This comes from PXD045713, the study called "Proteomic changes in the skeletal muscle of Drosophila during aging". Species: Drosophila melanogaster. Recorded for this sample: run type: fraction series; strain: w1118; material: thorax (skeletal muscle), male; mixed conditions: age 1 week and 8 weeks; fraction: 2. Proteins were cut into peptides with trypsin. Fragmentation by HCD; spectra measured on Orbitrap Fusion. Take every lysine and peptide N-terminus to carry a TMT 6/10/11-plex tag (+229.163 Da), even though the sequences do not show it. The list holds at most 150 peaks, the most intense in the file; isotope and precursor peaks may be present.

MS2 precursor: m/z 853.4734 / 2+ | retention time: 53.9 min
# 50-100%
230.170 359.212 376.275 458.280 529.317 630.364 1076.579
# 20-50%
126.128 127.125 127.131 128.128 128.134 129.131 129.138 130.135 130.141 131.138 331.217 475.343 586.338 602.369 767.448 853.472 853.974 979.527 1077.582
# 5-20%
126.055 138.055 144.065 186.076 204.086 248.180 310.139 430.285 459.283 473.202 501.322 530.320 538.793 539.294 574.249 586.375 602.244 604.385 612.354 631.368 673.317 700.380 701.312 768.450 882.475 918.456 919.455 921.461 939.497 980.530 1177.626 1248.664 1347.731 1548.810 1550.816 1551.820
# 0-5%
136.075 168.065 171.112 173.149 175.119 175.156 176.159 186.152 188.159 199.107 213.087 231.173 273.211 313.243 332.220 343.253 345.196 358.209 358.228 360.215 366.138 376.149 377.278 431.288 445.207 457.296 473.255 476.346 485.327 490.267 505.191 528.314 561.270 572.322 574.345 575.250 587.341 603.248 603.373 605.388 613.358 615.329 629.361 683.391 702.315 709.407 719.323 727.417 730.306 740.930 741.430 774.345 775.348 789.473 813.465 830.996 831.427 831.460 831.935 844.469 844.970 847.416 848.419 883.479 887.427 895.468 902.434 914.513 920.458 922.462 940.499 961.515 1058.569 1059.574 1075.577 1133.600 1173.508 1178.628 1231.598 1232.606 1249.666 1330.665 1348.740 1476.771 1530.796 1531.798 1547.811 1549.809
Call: EVATPPDYEVK (very high)
Elemental formula: C72[13C]8H126N14[15N]2O24 | Precursor error: -1.0 ppm | Precursor neutral mass: 1704.932 Da | Order not fixed by the main ion series: none
Interpreted peaks: 1076.579 = y7; 529.317 = b3; 630.364 = b4; 230.170 = whole tag; 359.212 = b1; 376.275 = y1; 458.280 = b2; 767.448 = y4; 127.131 = tag reporter; 128.128 = tag reporter; 853.472 = prec^2; 130.135 = tag reporter; 1077.582 = y7 M+1; 129.138 = tag reporter; 131.138 = tag reporter; 129.131 = tag reporter; 128.134 = tag reporter; 127.125 = tag reporter; 126.128 = tag reporter; 130.141 = tag reporter; 475.343 = y2; 853.974 = prec^2 M+1; 979.527 = y6; 331.217 = a1; 602.369 = a4; 602.244 = internal PPDYE; 430.285 = a2; 612.354 = b4-H2O; 538.793 = y7^2; 631.368 = b4 M+1; 604.385 = y3; 939.497 = b7; 1177.626 = y8; 501.322 = a3; 768.450 = y4 M+1; 882.475 = y5; 530.320 = b3 M+1; 701.312 = internal PPDYEV; 980.530 = y6 M+1; 310.139 = internal PPD; 1248.664 = y9; 459.283 = b2 M+1; 539.294 = y7^2 M+1; 586.375 = y3-H2O; 473.202 = internal PPDY; 1347.731 = y10; 1178.628 = y8 M+1; 1249.666 = y9 M+1; 360.215 = b1 M+1; 1058.569 = y7-H2O; 1231.598 = b9; 377.278 = y1 M+1; 603.373 = a4 M+1; 940.499 = b7 M+1; 231.173 = whole tag M+1; 844.970 = prec-H2O^2 M+1; 476.346 = y2 M+1; 505.191 = internal PDYE; 613.358 = b4-H2O M+1; 844.469 = prec-H2O^2; 883.479 = y5 M+1; 490.267 = y6^2; 136.075 = Imm-Y; 376.149 = internal PDY; 213.087 = internal PD; 1232.606 = b9 M+1; 1348.740 = y10 M+1; 332.220 = a1 M+1; 603.248 = internal PPDYE M+1; 702.315 = internal PPDYEV M+1; 605.388 = y3 M+1; 171.112 = internal VA; 709.407 = b5-H2O; 1059.574 = y7-H2O M+1; 199.107 = internal TP; 431.288 = a2 M+1; 961.515 = y6-H2O; 1330.665 = b10; 727.417 = b5